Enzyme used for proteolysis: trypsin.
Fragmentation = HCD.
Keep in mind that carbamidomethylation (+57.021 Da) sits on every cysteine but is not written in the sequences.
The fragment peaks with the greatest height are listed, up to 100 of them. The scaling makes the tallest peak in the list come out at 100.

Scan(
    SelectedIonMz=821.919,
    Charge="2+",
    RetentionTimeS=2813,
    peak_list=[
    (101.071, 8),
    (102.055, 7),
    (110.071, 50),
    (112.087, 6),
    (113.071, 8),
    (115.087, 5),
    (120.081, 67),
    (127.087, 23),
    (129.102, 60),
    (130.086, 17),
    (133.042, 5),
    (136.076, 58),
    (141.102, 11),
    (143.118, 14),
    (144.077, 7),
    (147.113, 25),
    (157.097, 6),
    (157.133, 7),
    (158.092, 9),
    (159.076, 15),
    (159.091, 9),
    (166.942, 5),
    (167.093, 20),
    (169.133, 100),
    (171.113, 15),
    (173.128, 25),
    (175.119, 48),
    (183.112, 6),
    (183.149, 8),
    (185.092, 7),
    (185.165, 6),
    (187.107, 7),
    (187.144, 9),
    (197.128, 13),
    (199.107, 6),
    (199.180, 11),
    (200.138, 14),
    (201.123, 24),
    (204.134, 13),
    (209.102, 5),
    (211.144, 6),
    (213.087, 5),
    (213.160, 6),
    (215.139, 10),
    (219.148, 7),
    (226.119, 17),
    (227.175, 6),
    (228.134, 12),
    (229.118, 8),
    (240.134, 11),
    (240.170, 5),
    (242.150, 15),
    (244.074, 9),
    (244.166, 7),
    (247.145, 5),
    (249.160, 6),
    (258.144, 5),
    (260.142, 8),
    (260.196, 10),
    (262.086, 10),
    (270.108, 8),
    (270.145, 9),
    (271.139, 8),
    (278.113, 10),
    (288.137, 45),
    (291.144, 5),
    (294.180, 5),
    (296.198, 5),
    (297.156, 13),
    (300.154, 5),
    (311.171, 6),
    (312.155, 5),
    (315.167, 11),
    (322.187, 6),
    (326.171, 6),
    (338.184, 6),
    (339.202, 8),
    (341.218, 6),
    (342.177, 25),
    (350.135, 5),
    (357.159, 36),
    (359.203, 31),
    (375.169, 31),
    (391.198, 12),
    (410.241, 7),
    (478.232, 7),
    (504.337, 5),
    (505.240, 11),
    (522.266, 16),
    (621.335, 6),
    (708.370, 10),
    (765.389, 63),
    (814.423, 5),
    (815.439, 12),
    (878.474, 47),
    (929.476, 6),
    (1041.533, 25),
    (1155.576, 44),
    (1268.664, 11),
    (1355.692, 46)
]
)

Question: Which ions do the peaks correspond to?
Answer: 112.087 (imm R-NH3), 129.102 (a(1)+), 136.076 (imm Y), 143.118 (LG-CO internal), 157.097 (b(1)+), 158.092 (y(1)-NH3+), 171.113 (LG internal), 173.128 (SI-CO internal), 175.119 (y(1)+), 183.112 (SI-H2O internal), 185.092 (PS internal), 187.107 (SV internal), 200.138 (IN-CO internal), 201.123 (SI internal), 228.134 (IN internal), 240.134 (LGS-H2O internal), 258.144 (LGS internal), 260.142 (a(2)+), 278.113 (NY internal), 288.137 (b(2)+), 297.156 (SIN-H2O internal), 315.167 (SIN internal), 342.177 (y(3)-NH3+), 357.159 (b(3)-H2O+), 359.203 (y(3)+), 375.169 (b(3)+), 391.198 (INY internal), 478.232 (SINY internal), 505.240 (y(4)-NH3+), 522.266 (y(4)+), 621.335 (y(5)+), 708.370 (y(6)+), 765.389 (y(7)+), 878.474 (y(8)+), 1041.533 (y(9)+), 1155.576 (y(10)+), 1268.664 (y(11)+), 1355.692 (y(12)+)

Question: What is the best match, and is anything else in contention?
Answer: [Carbamyl]-LMSINYLGSVYPSR
Est. probability: 99%

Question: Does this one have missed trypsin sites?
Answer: None.

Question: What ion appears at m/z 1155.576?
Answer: Assignment for m/z 1155.576: y(10)+, i.e. the last 10 residues (NYLGSVYPSR), charge 1+.

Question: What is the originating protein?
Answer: 3-ketodihydrosphingosine reductase (KDSR, Q06136), residues 141 to 154.